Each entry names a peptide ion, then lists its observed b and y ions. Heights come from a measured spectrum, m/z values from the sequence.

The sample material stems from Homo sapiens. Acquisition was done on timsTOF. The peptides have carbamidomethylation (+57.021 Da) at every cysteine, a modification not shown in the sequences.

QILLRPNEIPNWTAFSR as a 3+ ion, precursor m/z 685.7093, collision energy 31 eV
409.219[87] (y3)
468.318[731] (b4)
482.782[1000] (b8^2)
581.304[558] (y5)
716.354[471] (y12^2)
767.383[260] (y6)
850.947[461] (y14^2)
881.426[510] (y7)
907.489[433] (y15^2)
964.031[423] (y16^2)
964.557[471] (b8)
978.479[394] (y8)
1334.649[240] (y11)

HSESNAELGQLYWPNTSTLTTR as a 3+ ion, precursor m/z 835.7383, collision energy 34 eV
434.693[1000] (b8^2)
441.173[437] (b4)
463.204[647] (b9^2)
490.298[605] (y4)
495.764[555] (y9^2)
527.233[202] (b10^2)
583.775[672] (b11^2)
588.804[790] (y10^2)
591.346[908] (y5)
665.307[899] (b12^2)
670.336[185] (y11^2)
678.378[412] (y6)
726.878[681] (y12^2)
755.295[471] (b7)
758.347[588] (b13^2)
779.426[227] (y7)
868.380[723] (b8)
893.469[311] (y8)
914.418[538] (b16^2)
925.401[328] (b9)
990.521[555] (y9)
1053.460[84] (b10)
1115.524[672] (b20^2)
1166.544[622] (b11)
1176.601[386] (y10)
1329.607[420] (b12)
1339.664[319] (y11)

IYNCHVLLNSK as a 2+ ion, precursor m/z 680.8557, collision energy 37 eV
234.145[682] (y2)
277.155[636] (b2)
348.188[419] (y3)
391.198[364] (b3)
461.272[644] (y4)
551.228[271] (b4)
574.356[946] (y5)
673.424[380] (y6)
688.287[1000] (b5)
787.356[171] (b6)
810.483[582] (y7)
900.440[186] (b7)
970.514[326] (y8)
1013.524[775] (b8)
1084.557[736] (y9)
1127.567[70] (b9)
1247.620[419] (y10)

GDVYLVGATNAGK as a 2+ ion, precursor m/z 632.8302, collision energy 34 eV
435.187[544] (b4)
490.262[455] (y5)
548.271[1000] (b5)
561.299[473] (y6)
618.321[500] (y7)
647.340[723] (b6)
717.389[929] (y8)
775.398[491] (b8)
830.473[223] (y9)
993.536[732] (y10)

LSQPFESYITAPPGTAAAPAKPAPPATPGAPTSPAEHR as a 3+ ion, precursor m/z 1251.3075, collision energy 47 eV
702.346[802] (b6)
952.441[736] (b8)
1119.554[747] (y11)
1237.610[1000] (b11)
1258.156[945] (y27^2)

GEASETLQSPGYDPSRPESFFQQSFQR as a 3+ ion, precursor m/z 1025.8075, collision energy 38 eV
474.183[907] (b5)
575.231[373] (b6)
665.337[305] (y5)
688.315[85] (b7)
700.833[1000] (y11^2)
816.373[729] (b8)
838.382[491] (b16^2)
870.926[534] (y14^2)
886.908[754] (b17^2)
903.405[805] (b9)
928.440[568] (y15^2)
1000.458[568] (b10)
1087.009[585] (y18^2)
1087.532[365] (y8)
1130.525[534] (y19^2)
1194.554[585] (y20^2)
1220.543[347] (b12)
1251.096[602] (y21^2)

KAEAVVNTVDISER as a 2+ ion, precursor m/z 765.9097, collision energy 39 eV
200.139[527] (b2)
391.194[500] (y3)
400.219[652] (b4)
499.287[812] (b5)
504.278[919] (y4)
598.356[1000] (b6)
619.305[438] (y5)
712.399[196] (b7)
718.373[322] (y6)
813.446[679] (b8)
819.421[562] (y7)
912.515[205] (b9)
933.464[402] (y8)
1027.542[384] (b10)
1032.532[188] (y9)
1131.600[214] (y10)
1202.638[491] (y11)
1331.680[544] (y12)
1402.717[482] (y13)

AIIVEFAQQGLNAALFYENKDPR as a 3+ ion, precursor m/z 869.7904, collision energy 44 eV
272.172[1000] (y2)
298.213[246] (b3)
397.281[305] (b4)
461.225[220] (y7^2)
515.294[144] (y4)
526.324[315] (b5)
534.759[259] (y8^2)
629.337[229] (y5)
662.338[59] (y11^2)
673.392[423] (b6)
719.360[128] (y12^2)
744.429[171] (b7)
758.379[259] (y6)
775.902[239] (y13^2)
804.412[449] (y14^2)
868.442[200] (y15^2)
872.488[138] (b8)
921.442[171] (y7)
932.471[443] (y16^2)
967.990[446] (y17^2)
1000.546[171] (b9)
1041.524[485] (y18^2)
1068.511[233] (y8)
1106.045[269] (y19^2)
1155.579[216] (y20^2)
1181.595[157] (y9)
1212.121[134] (y21^2)
1252.632[331] (y10)
1437.712[30] (y12)
1607.818[138] (y14)

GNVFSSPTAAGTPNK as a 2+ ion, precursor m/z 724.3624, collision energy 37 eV
261.156[575] (y2)
271.140[779] (b3)
505.241[965] (b5)
516.278[230] (y5)
587.315[327] (y6)
689.325[248] (b7)
856.452[1000] (y9)
943.484[407] (y10)
989.469[478] (b11)
1030.516[796] (y11)
1090.516[531] (b12)
1177.585[195] (y12)
1301.612[80] (b14)

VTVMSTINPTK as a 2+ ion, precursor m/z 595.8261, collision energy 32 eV
300.192[294] (b3)
345.213[469] (y3)
431.232[658] (b4)
459.256[575] (y4)
518.264[105] (b5)
572.340[215] (y5)
673.388[623] (y6)
760.420[1000] (y7)
846.439[219] (b8)
891.460[938] (y8)
990.529[548] (y9)
1091.577[246] (y10)

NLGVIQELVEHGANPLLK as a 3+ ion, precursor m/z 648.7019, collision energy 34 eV
285.156[182] (b3)
470.334[417] (y4)
584.377[179] (y5)
595.848[425] (y11^2)
660.370[313] (y12^2)
712.435[218] (y7)
780.941[290] (y14^2)
830.475[222] (y15^2)
849.494[226] (y8)
858.986[1000] (y16^2)
1077.605[139] (y10)